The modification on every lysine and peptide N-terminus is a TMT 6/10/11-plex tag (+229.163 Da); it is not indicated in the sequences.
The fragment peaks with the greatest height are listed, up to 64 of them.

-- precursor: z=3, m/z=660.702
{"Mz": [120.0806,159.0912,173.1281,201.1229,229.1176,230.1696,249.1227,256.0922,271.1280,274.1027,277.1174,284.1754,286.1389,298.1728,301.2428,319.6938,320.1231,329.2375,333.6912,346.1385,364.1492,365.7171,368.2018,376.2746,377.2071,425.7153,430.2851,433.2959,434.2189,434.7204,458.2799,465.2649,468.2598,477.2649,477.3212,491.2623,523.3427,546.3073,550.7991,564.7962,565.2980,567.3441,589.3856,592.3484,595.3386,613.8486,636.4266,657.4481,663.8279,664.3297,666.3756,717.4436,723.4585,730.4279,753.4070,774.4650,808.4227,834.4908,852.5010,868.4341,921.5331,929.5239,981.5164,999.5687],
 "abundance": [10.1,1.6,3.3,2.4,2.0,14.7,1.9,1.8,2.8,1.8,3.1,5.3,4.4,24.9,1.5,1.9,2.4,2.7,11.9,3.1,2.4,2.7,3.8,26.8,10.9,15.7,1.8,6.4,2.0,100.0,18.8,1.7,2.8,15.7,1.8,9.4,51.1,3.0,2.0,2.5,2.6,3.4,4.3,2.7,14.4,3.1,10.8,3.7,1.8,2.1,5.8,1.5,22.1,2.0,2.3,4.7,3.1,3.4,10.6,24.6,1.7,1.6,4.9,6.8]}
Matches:
#1 VEHASDIFESIFK	good
Mods: only the fixed ones
Bond coverage: 12 of 12
From protein: Phosphatidylinositol-3-phosphatase SAC1 (Sac1, Q9W0I6)
Location: 423-435
Protein's organism: Drosophila melanogaster
Observed mass: 1979.084 Da
Stretches of unproven order: none
Identified fragments:
immonium F	120.0806
internal SI-CO	173.1281
internal SI	201.1229
internal DI	229.1176
tag ion	230.1696
internal FE-CO	249.1227
internal ASD-H2O	256.0922
internal ASD	274.1027
internal FE	277.1174
b3^2+	298.1728
a1	301.2428
b1	329.2375
b4^2+	333.6912
internal FES-H2O	346.1385
internal FES	364.1492
b5-H2O^2+	368.2018
y1	376.2746
b5^2+	377.2071
b6-H2O^2+	425.7153
a2	430.2851
b6^2+	434.7204
b2	458.2799
b7^2+	491.2623
y2	523.3427
b8^2+	564.7962
b8^2+ iso1	565.2980
a3	567.3441
b3	595.3386
y3	636.4266
b10-H2O^2+	663.8279
b10-H2O^2+ iso1	664.3297
b4	666.3756
y4	723.4585
b5	753.4070
y5-H2O	834.4908
y5	852.5010
b6	868.4341
b7	981.5164
y6	999.5687

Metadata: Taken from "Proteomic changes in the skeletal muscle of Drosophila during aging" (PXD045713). Species sampled: Drosophila melanogaster. Sample conditions: run type: fraction series; strain: w1118; material: thorax (skeletal muscle), male; mixed conditions: age 1 week and 8 weeks; fraction: 2. Proteins were subjected to digestion with trypsin. Run on Orbitrap Fusion, fragmented with HCD.